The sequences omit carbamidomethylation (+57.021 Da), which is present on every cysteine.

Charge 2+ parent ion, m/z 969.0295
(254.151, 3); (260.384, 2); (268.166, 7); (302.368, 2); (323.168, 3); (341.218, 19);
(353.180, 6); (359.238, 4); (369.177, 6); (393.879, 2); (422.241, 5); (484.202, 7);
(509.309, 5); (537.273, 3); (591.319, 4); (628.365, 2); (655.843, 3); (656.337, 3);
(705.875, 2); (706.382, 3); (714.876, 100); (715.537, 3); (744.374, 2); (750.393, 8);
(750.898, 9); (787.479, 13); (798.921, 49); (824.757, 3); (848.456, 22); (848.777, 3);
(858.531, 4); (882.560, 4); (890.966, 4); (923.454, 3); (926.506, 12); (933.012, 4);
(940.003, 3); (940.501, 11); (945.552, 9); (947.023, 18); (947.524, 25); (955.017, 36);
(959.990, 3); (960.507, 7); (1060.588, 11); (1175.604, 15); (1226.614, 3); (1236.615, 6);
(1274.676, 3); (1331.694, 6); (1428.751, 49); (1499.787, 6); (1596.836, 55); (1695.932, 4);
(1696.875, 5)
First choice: LQVPAPGVDDSAPFALIAR
Chance of being right: 99%
PTMs: none; Matched intensity: 70%; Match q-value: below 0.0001; Source protein: Alpha-2-macroglobulin (BHS09_11595, A0AAE6KRX2); Residues: 577-595; Taxon: Myxococcus xanthus; Residues the ladder does not order: L1-Q2, P13-L16, I17-R19
Peak labels: 359.238 -> y3, 787.479 -> y7, 858.531 -> y8, 945.552 -> y9, 1060.588 -> y10, 1175.604 -> y11, 1274.676 -> y12, 1331.694 -> y13, 1428.751 -> y14, 714.876 -> y14 2+, 1499.787 -> y15, 750.393 -> y15 2+, 1596.836 -> y16, 798.921 -> y16 2+, 848.456 -> y17 2+, 341.218 -> b3, 509.309 -> b5, 705.875 -> y14-H2O 2+, 960.507 -> p-NH3 2+, 254.151 -> PGV internal, 268.166 -> VPA internal, 369.177 -> PGVD internal, 422.241 -> PAPGV internal, 484.202 -> PGVDD internal, 706.382 -> y14-H2O 2+ isotope, 750.898 -> y15 2+ isotope

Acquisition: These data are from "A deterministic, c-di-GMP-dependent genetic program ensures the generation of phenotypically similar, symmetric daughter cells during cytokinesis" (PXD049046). Species sampled: Myxococcus xanthus. Sample conditions: material: cells; treatment: biotin 100 µM and cephalexin 35 µg/ml; time: 4 h; medium: 1% CTT liquid medium; extract: streptavidin enrichment of biotinylated proteins, on-bead tryptic digest. The enzyme used for digestion was trypsin. MS/MS on Orbitrap Exploris 480, fragmentation by HCD.